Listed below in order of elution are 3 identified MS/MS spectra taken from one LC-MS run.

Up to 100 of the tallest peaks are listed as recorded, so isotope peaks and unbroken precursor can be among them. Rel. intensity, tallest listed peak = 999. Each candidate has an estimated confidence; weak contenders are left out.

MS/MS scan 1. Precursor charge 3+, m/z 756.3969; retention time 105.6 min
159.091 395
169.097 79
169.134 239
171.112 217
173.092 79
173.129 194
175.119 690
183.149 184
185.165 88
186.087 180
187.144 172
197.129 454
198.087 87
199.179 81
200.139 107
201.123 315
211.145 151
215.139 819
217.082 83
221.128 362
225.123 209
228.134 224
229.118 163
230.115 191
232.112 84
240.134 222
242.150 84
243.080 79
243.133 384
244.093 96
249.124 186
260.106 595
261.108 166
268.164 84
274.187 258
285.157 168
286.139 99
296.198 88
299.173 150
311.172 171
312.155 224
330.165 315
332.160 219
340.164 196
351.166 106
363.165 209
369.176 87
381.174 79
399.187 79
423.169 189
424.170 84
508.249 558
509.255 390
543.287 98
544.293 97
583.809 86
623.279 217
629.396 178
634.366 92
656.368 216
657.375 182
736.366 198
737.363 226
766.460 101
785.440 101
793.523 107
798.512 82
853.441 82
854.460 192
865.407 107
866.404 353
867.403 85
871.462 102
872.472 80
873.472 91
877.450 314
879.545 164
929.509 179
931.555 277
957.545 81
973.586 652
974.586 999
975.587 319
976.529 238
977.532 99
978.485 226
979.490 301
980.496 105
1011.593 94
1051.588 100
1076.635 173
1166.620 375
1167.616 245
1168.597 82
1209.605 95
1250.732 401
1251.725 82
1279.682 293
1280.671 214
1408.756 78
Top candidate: ELSSIDTLEIN(+0.98)GDIHLLEVR
Confidence: secure
Runners-up: none found
PTMs: deamidation on N11
What each peak is: 175.119 y(1), 215.139 a(2), 225.123 b(2)-H2O, 243.133 b(2), 274.187 y(2), 286.139 internal-IN(+0.98)G, 312.155 b(3)-H2O, 330.165 b(3), 399.187 b(4)-H2O, 583.809 y(10)²⁺, 629.396 y(5), 766.460 y(6), 879.545 y(7), 1051.588 y(9), 1166.620 y(10), 1167.616 y(10) M+1, 1279.682 y(11), 1408.756 y(12)

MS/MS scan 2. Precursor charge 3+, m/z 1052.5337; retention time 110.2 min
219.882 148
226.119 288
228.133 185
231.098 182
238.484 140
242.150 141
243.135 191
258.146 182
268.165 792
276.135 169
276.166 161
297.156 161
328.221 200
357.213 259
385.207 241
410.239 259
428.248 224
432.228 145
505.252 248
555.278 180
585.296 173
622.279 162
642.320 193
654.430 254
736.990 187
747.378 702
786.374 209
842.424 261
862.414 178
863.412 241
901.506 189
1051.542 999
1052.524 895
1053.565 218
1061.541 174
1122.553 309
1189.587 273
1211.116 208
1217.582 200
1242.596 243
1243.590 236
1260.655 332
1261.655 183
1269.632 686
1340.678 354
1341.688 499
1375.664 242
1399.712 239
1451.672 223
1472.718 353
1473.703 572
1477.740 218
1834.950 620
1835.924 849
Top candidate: ATLAALETM(+15.99)DTGKPFLHAFFIDLEGC(+57.02)IR selected as M+2
Confidence: probable
Runners-up: none found
PTMs: oxidation on M9 and carbamidomethylation on C26
What each peak is: 268.165 b(3)-H2O, 357.213 b(4), 385.207 internal-AALE, 410.239 b(5)-H2O, 428.248 b(5), 505.252 y(4), 747.378 y(6), 862.414 y(7), 863.412 y(7) M+1, 1122.553 y(9), 1242.596 y(21)²⁺, 1260.655 b(23)²⁺, 1269.632 y(10), 1340.678 y(11), 1341.688 y(11) M+1, 1477.740 y(12), 1834.950 y(15)

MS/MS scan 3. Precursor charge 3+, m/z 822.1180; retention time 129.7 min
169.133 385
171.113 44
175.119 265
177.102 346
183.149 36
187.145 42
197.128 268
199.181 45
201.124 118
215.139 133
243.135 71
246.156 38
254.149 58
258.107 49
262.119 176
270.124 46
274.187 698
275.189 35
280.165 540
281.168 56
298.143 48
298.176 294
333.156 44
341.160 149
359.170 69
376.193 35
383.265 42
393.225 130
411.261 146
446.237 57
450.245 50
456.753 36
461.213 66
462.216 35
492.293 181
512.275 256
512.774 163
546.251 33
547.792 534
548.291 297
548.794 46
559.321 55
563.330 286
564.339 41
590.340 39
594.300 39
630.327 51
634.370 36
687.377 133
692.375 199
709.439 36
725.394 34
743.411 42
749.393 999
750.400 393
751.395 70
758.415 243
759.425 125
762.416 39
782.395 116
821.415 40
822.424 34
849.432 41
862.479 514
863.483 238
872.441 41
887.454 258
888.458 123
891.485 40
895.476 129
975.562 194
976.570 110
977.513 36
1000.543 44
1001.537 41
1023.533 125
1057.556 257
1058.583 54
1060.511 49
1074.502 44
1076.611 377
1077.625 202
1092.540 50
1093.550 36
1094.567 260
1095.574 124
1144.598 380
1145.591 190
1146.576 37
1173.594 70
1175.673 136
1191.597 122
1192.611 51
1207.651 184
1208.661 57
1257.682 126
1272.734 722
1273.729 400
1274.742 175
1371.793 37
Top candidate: WTAISALEYGVPVTLIGEAVFAR selected as M+1
Confidence: probable
Runners-up: none found
PTMs: none
What each peak is: 175.119 y(1), 246.156 y(2), 254.149 internal-GVP, 258.107 internal-GEA, 270.124 b(2)-H2O, 280.165 internal-PVT-H2O, 281.168 internal-PVT-H2O M+1, 298.176 internal-PVT, 341.160 b(3)-H2O, 359.170 b(3), 376.193 y(3)-NH3, 393.225 y(3), 411.261 internal-PVTL, 492.293 y(4), 563.330 y(5), 564.339 y(5) M+1, 630.327 b(6), 692.375 y(6), 725.394 b(7)-H2O, 743.411 b(7), 749.393 y(7), 750.400 y(7) M+1, 862.479 y(8), 863.483 y(8) M+1, 872.441 b(8), 975.562 y(9), 976.570 y(9) M+1, 1076.611 y(10), 1092.540 b(10), 1093.550 b(10) M+1, 1173.594 b(11)-H2O, 1175.673 y(11), 1191.597 b(11), 1192.611 b(11) M+1, 1272.734 y(12), 1273.729 y(12) M+1, 1274.742 y(12) M+2, 1371.793 y(13)

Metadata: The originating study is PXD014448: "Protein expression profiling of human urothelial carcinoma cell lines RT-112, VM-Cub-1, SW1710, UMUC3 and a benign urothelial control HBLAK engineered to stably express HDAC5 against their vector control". The sample was taken from Homo sapiens. Proteolysis was carried out with trypsin. Instrument used: Q Exactive. Fragmentation used: HCD.